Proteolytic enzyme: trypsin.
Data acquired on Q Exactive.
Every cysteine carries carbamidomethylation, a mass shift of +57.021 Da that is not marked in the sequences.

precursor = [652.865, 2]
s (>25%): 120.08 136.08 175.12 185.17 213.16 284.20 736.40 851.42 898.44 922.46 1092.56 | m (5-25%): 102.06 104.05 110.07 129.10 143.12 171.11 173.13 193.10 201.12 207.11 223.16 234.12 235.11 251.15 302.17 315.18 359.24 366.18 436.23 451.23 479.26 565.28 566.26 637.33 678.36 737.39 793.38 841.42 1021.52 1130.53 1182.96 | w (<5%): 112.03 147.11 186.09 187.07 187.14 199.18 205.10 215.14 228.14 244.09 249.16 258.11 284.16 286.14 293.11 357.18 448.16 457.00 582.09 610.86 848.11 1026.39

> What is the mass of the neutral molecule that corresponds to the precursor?
The value is 1303.715 Da, the product of (m/z − 1.00728) and 2.

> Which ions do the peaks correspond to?
y1	175.12
y3	359.24
y5	637.33
y6	736.40
y7	851.42
y8	922.46
y9	1021.52
y10	1092.56
b2	213.16
b3	284.20
a2	185.17
VA-CO internal	143.12
VA internal	171.11
AD internal	187.07
VAD internal	286.14
AVAD internal	357.18
imm Y	136.08

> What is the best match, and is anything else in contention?
- IVAVADVYDALR, probability 0.99
Likely co-fragmented peptide: AYEQDGYTMGYLENFR [z=3] - b2 235.11, y3 436.23, y4 565.28, y5 678.36, y6 841.42, y7 898.44, y9 1130.53